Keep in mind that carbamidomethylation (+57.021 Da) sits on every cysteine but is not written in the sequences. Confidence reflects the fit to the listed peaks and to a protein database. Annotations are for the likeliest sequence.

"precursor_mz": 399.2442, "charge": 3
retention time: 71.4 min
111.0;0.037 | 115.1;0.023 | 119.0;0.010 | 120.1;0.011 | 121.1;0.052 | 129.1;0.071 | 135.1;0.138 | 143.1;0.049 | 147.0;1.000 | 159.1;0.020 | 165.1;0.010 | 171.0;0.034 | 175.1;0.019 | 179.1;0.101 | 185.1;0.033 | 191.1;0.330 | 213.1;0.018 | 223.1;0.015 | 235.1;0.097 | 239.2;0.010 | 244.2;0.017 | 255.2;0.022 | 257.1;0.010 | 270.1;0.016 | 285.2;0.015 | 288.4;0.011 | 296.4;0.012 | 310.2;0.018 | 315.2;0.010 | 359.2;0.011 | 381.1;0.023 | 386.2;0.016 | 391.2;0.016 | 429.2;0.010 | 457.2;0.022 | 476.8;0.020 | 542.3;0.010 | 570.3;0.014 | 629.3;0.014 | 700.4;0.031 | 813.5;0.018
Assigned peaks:
m/z 129.1: y1-H2O+
m/z 143.1: a2+
m/z 147.0: y1+
m/z 171.0: b2+
m/z 457.2: y8++
m/z 700.4: y6+
Putative peptide: IGLVLATHFPK - high, 99%
PTMs: none
Precursor error: -1.4 ppm
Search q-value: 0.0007
Order not fixed by the main ion series: I1-G2, V4-L5, A6-P10

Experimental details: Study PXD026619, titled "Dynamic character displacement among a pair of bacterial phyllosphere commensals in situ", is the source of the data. Organisms in this study: Rhizobium sp. Leaf68 and Sphingomonas sp. Leaf257. Enzymatic digestion was performed using trypsin. For these measurements the instrument was Orbitrap Fusion and fragmentation was done by HCD. Expect fragment mass errors of up to 0.5 m/z.